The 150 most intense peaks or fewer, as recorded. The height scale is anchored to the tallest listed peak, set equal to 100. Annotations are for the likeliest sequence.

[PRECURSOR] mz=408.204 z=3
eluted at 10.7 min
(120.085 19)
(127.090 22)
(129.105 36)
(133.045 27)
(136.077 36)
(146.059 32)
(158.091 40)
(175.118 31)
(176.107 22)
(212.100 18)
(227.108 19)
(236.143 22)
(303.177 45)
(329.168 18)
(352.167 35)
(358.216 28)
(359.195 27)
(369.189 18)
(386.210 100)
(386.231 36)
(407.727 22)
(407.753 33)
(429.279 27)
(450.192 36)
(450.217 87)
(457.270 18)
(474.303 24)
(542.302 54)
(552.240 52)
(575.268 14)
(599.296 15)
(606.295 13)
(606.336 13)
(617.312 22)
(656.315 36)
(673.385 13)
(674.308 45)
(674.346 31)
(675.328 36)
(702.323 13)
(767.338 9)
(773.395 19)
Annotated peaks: [(133.045, "immonium C(cam)"), (158.091, "y1-NH3"), (175.118, "y1"), (303.177, "y3"), (329.168, "b6-NH3^2"), (358.216, "b3"), (386.210, "y4-CH4SO"), (429.279, "a4"), (450.217, "y4"), (457.270, "b4"), (542.302, "y6-CH4SO"), (599.296, "b5-H2O"), (606.295, "y6"), (617.312, "b5"), (656.315, "b6-H2O"), (674.346, "b6"), (773.395, "b7")]
First choice: KTQVC[Carbamidomethyl]GVM[Oxidation]AGR [almost certain, 99%]
Modifications: carbamidomethylation on C5 and oxidation on M8 | Calculated monoisotopic mass: 1221.5958 Da | Share of listed intensity explained: 48% | Measured neutral mass: 1221.590 Da | Order not shown by the fragments: K1-Q3, A9-G10

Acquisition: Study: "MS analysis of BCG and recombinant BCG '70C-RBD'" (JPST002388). Sample conditions: organism: Mycobacterium bovis BCG; medium: Sauton medium; extract: SDS-PAGE gel band, in-gel trypsin digest. Enzyme: trypsin. The instrument used was TripleTOF 5600.